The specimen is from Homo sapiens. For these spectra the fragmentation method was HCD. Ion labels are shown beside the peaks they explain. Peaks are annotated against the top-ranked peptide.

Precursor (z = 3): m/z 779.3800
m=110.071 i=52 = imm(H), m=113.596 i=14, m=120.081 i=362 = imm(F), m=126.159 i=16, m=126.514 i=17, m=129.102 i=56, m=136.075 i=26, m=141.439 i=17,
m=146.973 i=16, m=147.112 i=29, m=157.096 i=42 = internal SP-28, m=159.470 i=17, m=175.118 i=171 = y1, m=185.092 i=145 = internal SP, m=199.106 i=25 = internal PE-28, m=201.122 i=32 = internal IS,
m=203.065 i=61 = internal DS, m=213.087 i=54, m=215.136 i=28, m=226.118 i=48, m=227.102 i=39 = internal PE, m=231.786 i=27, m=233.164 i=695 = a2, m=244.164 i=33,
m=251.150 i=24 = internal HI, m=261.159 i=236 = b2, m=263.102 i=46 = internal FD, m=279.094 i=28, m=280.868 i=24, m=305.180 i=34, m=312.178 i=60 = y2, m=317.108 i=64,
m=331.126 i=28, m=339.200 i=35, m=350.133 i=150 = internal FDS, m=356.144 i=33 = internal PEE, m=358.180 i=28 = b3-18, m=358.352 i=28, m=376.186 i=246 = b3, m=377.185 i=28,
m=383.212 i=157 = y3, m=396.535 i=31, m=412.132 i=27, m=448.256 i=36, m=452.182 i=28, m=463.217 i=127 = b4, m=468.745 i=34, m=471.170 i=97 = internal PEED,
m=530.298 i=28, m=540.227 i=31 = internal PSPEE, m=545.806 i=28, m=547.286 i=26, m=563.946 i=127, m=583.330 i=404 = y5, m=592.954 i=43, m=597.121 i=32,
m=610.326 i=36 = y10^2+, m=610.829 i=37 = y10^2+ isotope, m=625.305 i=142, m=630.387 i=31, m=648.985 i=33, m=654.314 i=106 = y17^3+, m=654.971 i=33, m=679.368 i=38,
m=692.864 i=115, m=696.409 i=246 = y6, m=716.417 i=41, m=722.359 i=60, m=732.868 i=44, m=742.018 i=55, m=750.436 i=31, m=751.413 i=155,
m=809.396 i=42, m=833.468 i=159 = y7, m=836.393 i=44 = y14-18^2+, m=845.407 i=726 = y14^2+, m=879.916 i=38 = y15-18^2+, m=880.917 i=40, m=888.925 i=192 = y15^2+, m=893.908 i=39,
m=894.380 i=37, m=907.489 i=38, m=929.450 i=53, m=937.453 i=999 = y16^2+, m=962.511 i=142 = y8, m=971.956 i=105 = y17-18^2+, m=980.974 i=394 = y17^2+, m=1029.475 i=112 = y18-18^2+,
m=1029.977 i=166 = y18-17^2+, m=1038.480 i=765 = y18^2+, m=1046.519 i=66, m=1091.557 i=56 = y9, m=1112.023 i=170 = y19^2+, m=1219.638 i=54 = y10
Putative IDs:
1) IFDSPSPEEDKEEHISLAHR	90%
PTMs: none
Precursor error: +4.3 ppm
Matched intensity: 78%
Species: Homo sapiens
Neutral mass: 2335.118 Da
Order not shown by the fragments: P7-D10, S16-L17